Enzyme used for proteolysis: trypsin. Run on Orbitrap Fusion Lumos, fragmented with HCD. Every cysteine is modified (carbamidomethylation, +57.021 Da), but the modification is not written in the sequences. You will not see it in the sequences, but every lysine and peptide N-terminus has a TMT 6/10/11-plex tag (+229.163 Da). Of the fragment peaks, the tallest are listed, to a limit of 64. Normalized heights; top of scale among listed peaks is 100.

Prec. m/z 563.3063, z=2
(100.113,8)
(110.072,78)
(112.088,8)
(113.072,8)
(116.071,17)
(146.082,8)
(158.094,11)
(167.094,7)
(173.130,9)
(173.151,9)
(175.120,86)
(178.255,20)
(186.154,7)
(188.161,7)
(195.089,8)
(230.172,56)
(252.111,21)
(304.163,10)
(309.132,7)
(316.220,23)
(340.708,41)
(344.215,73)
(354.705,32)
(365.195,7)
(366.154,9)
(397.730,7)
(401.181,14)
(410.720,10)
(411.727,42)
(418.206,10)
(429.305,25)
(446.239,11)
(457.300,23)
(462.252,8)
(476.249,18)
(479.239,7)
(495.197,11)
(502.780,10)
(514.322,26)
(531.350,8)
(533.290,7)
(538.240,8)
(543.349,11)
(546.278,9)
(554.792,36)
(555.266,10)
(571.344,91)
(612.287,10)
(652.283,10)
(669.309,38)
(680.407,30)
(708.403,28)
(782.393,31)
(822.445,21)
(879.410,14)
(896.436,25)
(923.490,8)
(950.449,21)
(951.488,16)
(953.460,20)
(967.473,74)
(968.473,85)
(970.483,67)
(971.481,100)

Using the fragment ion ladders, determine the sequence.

For the precursor at m/z 563.3063 in charge state 2+, the neutral mass is 1124.598 Da.

Series: y; read from: C-terminus; start: water plus a proton (19.018):
y1 175.120: +156.102 = R
y2 304.163: +129.043 = E
y3 418.206: +114.043 = N
y4 555.266: +137.060 = H
y5 612.287: +57.021 = G
y6 669.309: +57.022 = G
y7 782.393: +113.084 = L/I
Intact peptide (MH+) less the final y ion: 343.21 = N with the terminal +229.16

From a start of one proton (1.007), the b ions read from the N-terminal end:
b1 344.215: +343.208 = N with the terminal +229.16
b2 457.300: +113.085 = L/I
b3 514.322: +57.022 = G
b4 571.344: +57.022 = G
b5 708.403: +137.059 = H
b6 822.445: +114.042 = N
b7 951.488: +129.043 = E
Beyond the last b ion, up to the whole peptide (MH+, less water): 156.11 = R

Peptide: NIGGHNER | calculated mass: 1124.589 Da. These steps cannot tell L from I.

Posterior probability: 0.99
Annotation: {"110.072": "immonium H", "112.088": "immonium R-NH3", "158.094": "y1-NH3", "167.094": "int(GH-CO)", "175.120": "y1", "195.089": "int(GH)", "230.172": "whole tag", "252.111": "int(HN)", "304.163": "y2", "309.132": "int(GHN)", "316.220": "a1", "344.215": "b1", "354.705": "b5++", "365.195": "int(IGGH)", "366.154": "int(GGHN)", "401.181": "y3-NH3", "411.727": "b6++", "418.206": "y3", "429.305": "a2", "457.300": "b2", "476.249": "b7++", "514.322": "b3", "538.240": "y4-NH3", "543.349": "a4", "554.792": "precursor-NH3++", "555.266": "y4", "571.344": "b4", "612.287": "y5", "652.283": "y6-NH3", "669.309": "y6", "680.407": "a5", "708.403": "b5", "782.393": "y7", "822.445": "b6", "923.490": "a7", "951.488": "b7"}